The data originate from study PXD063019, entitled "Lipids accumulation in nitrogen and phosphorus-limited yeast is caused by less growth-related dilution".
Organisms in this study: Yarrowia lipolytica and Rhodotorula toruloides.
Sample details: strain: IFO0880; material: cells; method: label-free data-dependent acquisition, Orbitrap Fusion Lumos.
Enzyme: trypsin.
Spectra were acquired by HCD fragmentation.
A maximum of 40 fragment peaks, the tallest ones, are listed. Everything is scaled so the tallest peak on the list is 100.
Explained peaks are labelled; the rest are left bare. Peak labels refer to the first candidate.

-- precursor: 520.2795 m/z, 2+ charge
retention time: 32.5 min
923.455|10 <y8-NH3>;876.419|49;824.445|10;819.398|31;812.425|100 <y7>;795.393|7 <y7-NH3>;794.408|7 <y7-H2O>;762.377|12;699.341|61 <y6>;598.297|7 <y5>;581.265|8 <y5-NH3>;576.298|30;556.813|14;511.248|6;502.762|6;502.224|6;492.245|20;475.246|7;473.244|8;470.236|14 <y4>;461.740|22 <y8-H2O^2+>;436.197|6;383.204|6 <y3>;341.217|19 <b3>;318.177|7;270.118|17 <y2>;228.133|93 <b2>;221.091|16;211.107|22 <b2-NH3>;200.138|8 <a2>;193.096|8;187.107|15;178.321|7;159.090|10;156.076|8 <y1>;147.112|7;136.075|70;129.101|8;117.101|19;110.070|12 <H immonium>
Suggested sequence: VQITQSINH, probability 99%
Modified residues: none | Calculated mass: 1038.5458 Da | Precursor error: -1.3 ppm | Cleavages seen: 7 of 8 | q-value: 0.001 | Precursor neutral mass: 1038.544 Da | Peptide ends: one end was not made by the enzyme